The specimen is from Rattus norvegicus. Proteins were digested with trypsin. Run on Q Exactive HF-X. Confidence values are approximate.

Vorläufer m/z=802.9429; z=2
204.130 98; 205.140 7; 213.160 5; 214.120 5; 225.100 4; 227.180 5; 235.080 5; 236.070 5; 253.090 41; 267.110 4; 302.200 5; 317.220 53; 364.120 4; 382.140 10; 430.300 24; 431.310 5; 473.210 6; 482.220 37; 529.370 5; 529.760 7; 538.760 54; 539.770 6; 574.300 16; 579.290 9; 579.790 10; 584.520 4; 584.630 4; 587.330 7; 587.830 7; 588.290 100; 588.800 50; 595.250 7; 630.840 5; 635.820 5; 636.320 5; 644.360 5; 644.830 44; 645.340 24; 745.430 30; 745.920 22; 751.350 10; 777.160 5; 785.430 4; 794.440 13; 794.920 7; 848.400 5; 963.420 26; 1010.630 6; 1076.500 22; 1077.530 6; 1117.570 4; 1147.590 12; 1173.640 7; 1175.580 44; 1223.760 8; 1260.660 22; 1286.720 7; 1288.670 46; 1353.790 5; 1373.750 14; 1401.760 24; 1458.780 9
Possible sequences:
1. DHENVRPDIVLLGK (confidence 0.99)
Modifications: none | Monoisotopic mass: 1603.8682 Da | Precursor error: +1.9 ppm | Intensity explained: 67% | Bond coverage: 12 of 13 | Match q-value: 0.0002 | Organism: Rattus norvegicus | Neutral mass: 1603.871 Da | Peptide ends: one end was not made by the enzyme
Ions assigned: int(IV) 213.160, int(NV) 214.120, a2 225.100, b2-H2O 235.080, b2 253.090, int(HE) 267.110, y3 317.220, b3-H2O 364.120, b3 382.140, y4 430.300, b8-H2O^2 473.210, b8^2 482.220, y5 529.370, b9-H2O^2 529.760, b9^2 538.760, b10-H2O^2 579.290, b10-NH3^2 579.790, b10^2 588.290, b5 595.250, b11-H2O^2 635.820, b11-NH3^2 636.320, b11^2 644.830, y13^2 745.430, b6 751.350, precursor-NH3^2 794.440, b7 848.400, b8 963.420, y9 1010.630, b9 1076.500, a10 1147.590, b10 1175.580, y11 1223.760, b11 1288.670, a12 1373.750, b12 1401.760, b13 1458.780